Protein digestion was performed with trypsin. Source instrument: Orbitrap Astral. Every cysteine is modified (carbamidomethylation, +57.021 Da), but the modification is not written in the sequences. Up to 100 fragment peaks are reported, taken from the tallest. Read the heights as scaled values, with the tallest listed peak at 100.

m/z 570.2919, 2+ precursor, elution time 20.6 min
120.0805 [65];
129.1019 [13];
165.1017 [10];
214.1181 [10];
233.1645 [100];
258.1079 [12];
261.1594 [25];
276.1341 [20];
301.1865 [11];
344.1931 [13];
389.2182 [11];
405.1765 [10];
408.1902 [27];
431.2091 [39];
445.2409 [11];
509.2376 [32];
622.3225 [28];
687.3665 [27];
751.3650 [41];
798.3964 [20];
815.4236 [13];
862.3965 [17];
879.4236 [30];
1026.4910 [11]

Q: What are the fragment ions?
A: {"y4": 408.1902, "y5 +T": 509.2376, "y6 +L": 622.3225, "y7 +E": 751.3650, "y8 +Q": 879.4236, "y9 +F": 1026.4910, "b2 +IF": 261.1594, "b3 +Q": 389.2182, "y1-H2O": 129.1019, "y4-CH4SO": 344.1931, "y5-CH4SO": 445.2409, "y7-CH4SO": 687.3665, "y8-CH4SO": 815.4236, "y8-NH3": 862.3965, "y8-H2O++": 431.2091, "a2": 233.1645, "QE internal": 258.1079, "FQ internal": 276.1341, "FQE internal": 405.1765, "imm. F": 120.0805}

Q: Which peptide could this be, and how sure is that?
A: IFQELTGM[+15.9949]GK
Confidence in the match: high

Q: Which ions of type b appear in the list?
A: b2 and b3.

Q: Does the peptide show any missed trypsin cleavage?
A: The peptide contains none.

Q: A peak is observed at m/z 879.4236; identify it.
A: Ion: y8. m/z: 879.4236. Corresponds to the last 8 residues (QELTGMGK), charge 1+.

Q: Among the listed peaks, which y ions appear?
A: y4, y5, y6, y7, y8 and y9.